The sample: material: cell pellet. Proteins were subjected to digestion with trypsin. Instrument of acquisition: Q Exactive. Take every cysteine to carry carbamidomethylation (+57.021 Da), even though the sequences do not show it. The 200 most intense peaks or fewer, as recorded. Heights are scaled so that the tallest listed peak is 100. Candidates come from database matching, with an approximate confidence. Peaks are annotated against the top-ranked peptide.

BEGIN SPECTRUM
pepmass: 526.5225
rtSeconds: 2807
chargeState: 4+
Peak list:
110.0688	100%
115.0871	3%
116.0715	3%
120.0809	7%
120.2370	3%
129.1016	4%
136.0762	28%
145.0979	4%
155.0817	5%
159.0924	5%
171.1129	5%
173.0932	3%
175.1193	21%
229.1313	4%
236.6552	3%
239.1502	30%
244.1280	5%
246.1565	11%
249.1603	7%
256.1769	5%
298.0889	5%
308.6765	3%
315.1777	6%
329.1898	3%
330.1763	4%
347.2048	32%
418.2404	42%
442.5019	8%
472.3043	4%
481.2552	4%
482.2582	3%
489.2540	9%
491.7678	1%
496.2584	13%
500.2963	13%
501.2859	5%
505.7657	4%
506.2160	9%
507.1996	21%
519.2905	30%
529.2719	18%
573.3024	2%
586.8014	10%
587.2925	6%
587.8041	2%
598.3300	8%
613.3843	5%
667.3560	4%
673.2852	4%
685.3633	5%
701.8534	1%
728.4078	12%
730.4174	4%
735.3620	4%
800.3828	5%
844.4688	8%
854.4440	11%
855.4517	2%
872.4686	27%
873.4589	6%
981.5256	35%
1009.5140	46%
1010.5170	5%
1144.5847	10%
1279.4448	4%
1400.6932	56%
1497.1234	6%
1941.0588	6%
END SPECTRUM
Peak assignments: 110.0688 [imm(H)]; 120.0809 [b(2)-NH3^2]; 136.0762 [imm(Y)]; 145.0979 [internal TA-CO]; 155.0817 [internal TA-H2O]; 173.0932 [internal TA]; 175.1193 [y(1)]; 229.1313 [y(2)-NH3]; 239.1502 [b(2)-NH3]; 244.1280 [internal ATA]; 246.1565 [y(2)]; 256.1769 [b(2)]; 308.6765 [y(6)^2]; 329.1898 [y(3)-H2O]; 330.1763 [y(3)-NH3]; 347.2048 [y(3)]; 418.2404 [y(4)]; 472.3043 [a(4)]; 496.2584 [b(9)-H2O^2]; 500.2963 [b(4)]; 501.2859 [y(5)-H2O]; 519.2905 [y(5)]; 586.8014 [b(10)^2]; 598.3300 [y(6)-H2O]; 613.3843 [b(5)]; 685.3633 [y(7)-H2O]; 728.4078 [b(6)]; 735.3620 [b(13)-H2O^2]; 800.3828 [y(8)-H2O]; 844.4688 [a(8)]; 854.4440 [b(8)-H2O]; 855.4517 [b(8)-H2O iso1]; 872.4686 [b(8)]; 981.5256 [a(9)]; 1009.5140 [b(9)]; 1010.5170 [b(9) iso1]; 1400.6932 [b(12)]
Peptide call: VRPFIDGSHYLDSPTATAR, confident, 99%
Modified residues: none; Molecular formula: C93H143N27O29; Calculated monoisotopic mass: 2102.0545 Da; Precursor mass error: +3.0 ppm; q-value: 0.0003; Neutral mass: 2102.061 Da; Order taken from the database: V1-R2, P3-F4, G7-S8, L11-D12